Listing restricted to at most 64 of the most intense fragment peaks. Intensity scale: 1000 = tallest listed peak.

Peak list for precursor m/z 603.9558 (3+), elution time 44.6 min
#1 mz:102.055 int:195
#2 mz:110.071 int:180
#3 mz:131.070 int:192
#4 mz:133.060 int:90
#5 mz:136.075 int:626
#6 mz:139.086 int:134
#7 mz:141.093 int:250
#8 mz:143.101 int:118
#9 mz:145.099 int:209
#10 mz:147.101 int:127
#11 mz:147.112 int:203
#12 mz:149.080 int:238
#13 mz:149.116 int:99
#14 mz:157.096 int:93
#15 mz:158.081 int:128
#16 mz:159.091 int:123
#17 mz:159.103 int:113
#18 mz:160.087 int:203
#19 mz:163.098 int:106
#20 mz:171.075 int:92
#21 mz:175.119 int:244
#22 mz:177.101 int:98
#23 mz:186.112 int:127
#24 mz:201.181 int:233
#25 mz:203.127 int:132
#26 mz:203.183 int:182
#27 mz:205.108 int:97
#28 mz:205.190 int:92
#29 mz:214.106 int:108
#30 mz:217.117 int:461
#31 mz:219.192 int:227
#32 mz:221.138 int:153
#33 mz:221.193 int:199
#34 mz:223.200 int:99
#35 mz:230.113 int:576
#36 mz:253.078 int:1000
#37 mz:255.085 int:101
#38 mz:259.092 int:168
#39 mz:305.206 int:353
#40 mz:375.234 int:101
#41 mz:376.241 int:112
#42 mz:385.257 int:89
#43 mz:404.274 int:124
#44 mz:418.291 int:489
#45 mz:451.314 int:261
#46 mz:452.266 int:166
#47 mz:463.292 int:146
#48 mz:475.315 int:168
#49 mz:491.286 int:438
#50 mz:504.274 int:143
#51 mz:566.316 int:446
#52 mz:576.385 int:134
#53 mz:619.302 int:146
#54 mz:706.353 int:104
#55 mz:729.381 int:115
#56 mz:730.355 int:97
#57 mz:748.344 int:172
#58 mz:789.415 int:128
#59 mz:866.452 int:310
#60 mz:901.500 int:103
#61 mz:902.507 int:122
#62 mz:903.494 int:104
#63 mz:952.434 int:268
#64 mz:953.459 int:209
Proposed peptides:
1. (itraq8)-FNYEGFEDESLR (prob. 0.99)
Molecular formula: C74[13C]7H116N19[15N]O27
Monoisotopic mass: 1808.8524 Da
Precursor error: -3.8 ppm
Explained intensity: 19%
Cleavages seen: 8 of 11
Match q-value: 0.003
Protein match: Angiotensin-converting enzyme (C7M84_021340, A0A3R7QZR9)
Taxon: Penaeus vannamei
Termini: one end was not made by the enzyme
Residues whose order the peaks leave open: F1-N2, G5-F6, S10-L11
Ion assignments:
#1 mz:102.055 int:195 "Imm-E"
#2 mz:110.071 int:180 "?"
#3 mz:131.070 int:192 "?"
#4 mz:133.060 int:90 "?"
#5 mz:136.075 int:626 "Imm-Y"
#6 mz:139.086 int:134 "?"
#7 mz:141.093 int:250 "?"
#8 mz:143.101 int:118 "?"
#9 mz:145.099 int:209 "?"
#10 mz:147.101 int:127 "?"
#11 mz:147.112 int:203 "?"
#12 mz:149.080 int:238 "?"
#13 mz:149.116 int:99 "?"
#14 mz:157.096 int:93 "?"
#15 mz:158.081 int:128 "?"
#16 mz:159.091 int:123 "?"
#17 mz:159.103 int:113 "?"
#18 mz:160.087 int:203 "?"
#19 mz:163.098 int:106 "?"
#20 mz:171.075 int:92 "?"
#21 mz:175.119 int:244 "y1"
#22 mz:177.101 int:98 "?"
#23 mz:186.112 int:127 "?"
#24 mz:201.181 int:233 "?"
#25 mz:203.127 int:132 "?"
#26 mz:203.183 int:182 "?"
#27 mz:205.108 int:97 "?"
#28 mz:205.190 int:92 "?"
#29 mz:214.106 int:108 "?"
#30 mz:217.117 int:461 "?"
#31 mz:219.192 int:227 "?"
#32 mz:221.138 int:153 "?"
#33 mz:221.193 int:199 "?"
#34 mz:223.200 int:99 "?"
#35 mz:230.113 int:576 "?"
#36 mz:253.078 int:1000 "?"
#37 mz:255.085 int:101 "?"
#38 mz:259.092 int:168 "?"
#39 mz:305.206 int:353 "?"
#40 mz:375.234 int:101 "y3"
#41 mz:376.241 int:112 "?"
#42 mz:385.257 int:89 "?"
#43 mz:404.274 int:124 "?"
#44 mz:418.291 int:489 "?"
#45 mz:451.314 int:261 "?"
#46 mz:452.266 int:166 "?"
#47 mz:463.292 int:146 "?"
#48 mz:475.315 int:168 "?"
#49 mz:491.286 int:438 "?"
#50 mz:504.274 int:143 "y4"
#51 mz:566.316 int:446 "b2"
#52 mz:576.385 int:134 "?"
#53 mz:619.302 int:146 "y5"
#54 mz:706.353 int:104 "?"
#55 mz:729.381 int:115 "b3"
#56 mz:730.355 int:97 "?"
#57 mz:748.344 int:172 "y6"
#58 mz:789.415 int:128 "?"
#59 mz:866.452 int:310 "?"
#60 mz:901.500 int:103 "?"
#61 mz:902.507 int:122 "?"
#62 mz:903.494 int:104 "?"
#63 mz:952.434 int:268 "y8"
#64 mz:953.459 int:209 "?"

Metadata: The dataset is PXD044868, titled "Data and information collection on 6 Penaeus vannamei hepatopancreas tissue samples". Taxon: Penaeus vannamei. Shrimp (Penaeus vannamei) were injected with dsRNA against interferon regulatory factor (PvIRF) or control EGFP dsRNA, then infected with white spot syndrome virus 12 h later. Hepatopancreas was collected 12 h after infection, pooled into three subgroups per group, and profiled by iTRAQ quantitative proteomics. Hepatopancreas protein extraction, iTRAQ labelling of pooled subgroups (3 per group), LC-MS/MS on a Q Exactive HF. Sample conditions: material: hepatopancreas; treatment: white spot syndrome virus infection; time: 12 h post infection. Protein cleavage by trypsin. Which instrument? Q Exactive HF.